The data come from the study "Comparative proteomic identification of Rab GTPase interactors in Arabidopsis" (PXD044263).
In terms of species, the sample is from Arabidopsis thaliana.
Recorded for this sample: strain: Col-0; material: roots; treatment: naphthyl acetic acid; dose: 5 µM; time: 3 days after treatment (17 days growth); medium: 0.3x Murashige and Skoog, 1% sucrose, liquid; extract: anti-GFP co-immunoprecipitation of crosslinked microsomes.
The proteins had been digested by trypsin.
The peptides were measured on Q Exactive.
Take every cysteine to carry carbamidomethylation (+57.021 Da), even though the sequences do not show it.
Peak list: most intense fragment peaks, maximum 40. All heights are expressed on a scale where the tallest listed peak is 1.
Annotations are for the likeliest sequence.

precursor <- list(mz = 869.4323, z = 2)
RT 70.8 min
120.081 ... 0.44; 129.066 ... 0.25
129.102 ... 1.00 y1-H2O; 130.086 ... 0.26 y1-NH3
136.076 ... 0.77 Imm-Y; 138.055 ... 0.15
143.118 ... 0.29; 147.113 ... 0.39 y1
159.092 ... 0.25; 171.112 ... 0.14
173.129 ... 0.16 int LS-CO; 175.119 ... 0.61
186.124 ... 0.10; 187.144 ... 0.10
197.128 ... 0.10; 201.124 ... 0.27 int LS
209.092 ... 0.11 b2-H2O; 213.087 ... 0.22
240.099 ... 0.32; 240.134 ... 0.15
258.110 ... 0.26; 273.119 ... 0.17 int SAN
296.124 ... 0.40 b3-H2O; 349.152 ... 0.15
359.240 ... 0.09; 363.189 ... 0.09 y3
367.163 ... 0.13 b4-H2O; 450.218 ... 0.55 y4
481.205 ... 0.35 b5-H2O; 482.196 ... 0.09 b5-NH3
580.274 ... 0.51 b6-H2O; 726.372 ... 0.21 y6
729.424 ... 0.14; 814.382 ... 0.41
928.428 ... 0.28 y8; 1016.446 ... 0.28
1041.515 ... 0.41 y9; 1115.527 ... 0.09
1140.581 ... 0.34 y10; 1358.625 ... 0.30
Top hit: EPSANVVLSDYISSEK
Confidence: very likely, 90%
Alternatives: none
PTMs: none | Precursor mass error: +1.8 ppm | Explained intensity: 57% | Backbone bonds with an ion: 7 of 15 | Observed mass: 1736.850 Da | Residues the ladder does not order: E1-V6, S9-D10, Y11-I12, S14-E15